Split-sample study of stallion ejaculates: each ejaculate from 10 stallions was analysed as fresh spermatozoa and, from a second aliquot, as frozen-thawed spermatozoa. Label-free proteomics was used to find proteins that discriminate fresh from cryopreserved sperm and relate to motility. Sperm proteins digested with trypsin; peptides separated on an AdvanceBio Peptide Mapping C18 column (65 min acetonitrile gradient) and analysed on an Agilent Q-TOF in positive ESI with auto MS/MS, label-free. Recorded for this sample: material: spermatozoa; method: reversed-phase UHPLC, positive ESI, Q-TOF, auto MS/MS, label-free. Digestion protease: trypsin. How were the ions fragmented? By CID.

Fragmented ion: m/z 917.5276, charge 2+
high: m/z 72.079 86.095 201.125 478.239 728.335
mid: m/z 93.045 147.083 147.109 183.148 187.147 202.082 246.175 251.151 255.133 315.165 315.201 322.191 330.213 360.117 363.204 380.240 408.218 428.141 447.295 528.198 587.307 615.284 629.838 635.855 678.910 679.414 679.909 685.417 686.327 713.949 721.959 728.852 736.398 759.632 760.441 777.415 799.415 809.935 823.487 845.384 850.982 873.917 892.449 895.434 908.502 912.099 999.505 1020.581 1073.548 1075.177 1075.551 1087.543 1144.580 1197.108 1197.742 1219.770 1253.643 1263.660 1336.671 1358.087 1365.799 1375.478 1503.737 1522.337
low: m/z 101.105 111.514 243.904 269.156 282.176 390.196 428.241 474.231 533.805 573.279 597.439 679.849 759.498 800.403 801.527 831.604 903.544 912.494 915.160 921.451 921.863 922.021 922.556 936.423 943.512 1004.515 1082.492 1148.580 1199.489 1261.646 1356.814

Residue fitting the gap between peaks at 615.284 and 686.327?
Here the gap is 71.043, a match for alanine (A) with its residue mass of 71.037.

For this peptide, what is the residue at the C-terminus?
The residue is lysine (K).

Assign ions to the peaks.
ion	m/z
y7	759.498
y8	922.556
y11	1219.770
y12	1356.814
y12^2+	678.910
y13^2+	760.441
b2	202.082
b3	315.165
b4	478.239
b5	615.284
b6	686.327
b7	799.415
b8	912.494
b9	1075.551
b10-H2O	1144.580
b10-NH3^2+	573.279
b11-NH3^2+	629.838
b13-H2O^2+	736.398
V immonium	72.079
L/I immonium	86.095
K immonium	101.105
y12^2+ isotope	679.414

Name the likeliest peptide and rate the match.
NSIYHALLYSILTVVK (confidence 99%)